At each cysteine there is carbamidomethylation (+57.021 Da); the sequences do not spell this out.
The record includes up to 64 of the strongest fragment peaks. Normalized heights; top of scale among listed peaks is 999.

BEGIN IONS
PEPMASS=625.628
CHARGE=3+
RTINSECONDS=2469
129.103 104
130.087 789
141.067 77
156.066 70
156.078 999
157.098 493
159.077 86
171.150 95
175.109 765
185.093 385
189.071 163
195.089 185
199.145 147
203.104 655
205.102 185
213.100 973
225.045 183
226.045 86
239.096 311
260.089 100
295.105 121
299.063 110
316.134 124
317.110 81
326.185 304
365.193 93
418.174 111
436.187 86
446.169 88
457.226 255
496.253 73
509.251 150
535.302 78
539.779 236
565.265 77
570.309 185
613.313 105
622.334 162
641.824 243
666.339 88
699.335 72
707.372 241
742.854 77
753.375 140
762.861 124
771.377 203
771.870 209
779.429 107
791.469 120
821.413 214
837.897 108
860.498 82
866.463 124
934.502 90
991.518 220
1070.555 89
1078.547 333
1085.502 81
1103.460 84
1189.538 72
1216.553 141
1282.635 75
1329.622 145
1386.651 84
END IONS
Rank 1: TTMGSDGFSGLNHIMIGH
Match confidence: very high, 99%
Calculated mass: 1873.8451 Da; Intensity explained: 59%; From protein: Nucleoprotein (NP, A0A6G9JWQ2); Species: Influenza B; Cleavage: one end was not made by the enzyme; Residues whose order the peaks leave open: none
Labelled peaks: y1 156.078, y2 213.100, y3 326.185, y4 457.226, y5 570.309, y6 707.372, y7 821.413, y8 934.502, y9 991.518, y9²⁺ 496.253, y10 1078.547, y10²⁺ 539.779, y11²⁺ 613.313, y12 1282.635, y12²⁺ 641.824, y13²⁺ 699.335, y14²⁺ 742.854, y15²⁺ 771.377, b2 203.104, y2-H2O 195.089, y15-NH3²⁺ 762.861, b2-H2O 185.093, b3-H2O 316.134, a2 175.109, internal MG 189.071, internal GSD 260.089, internal GSDG 317.110, internal LNH 365.193

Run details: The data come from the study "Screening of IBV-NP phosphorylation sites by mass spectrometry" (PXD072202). Species in the dataset: Influenza B virus and Influenza B virus (B/Yamanashi/61/2008). Sample details: strain: B/Yamanashi/61/2008; extract: in-gel tryptic digest. Cleavage enzyme: trypsin. Run on Q Exactive.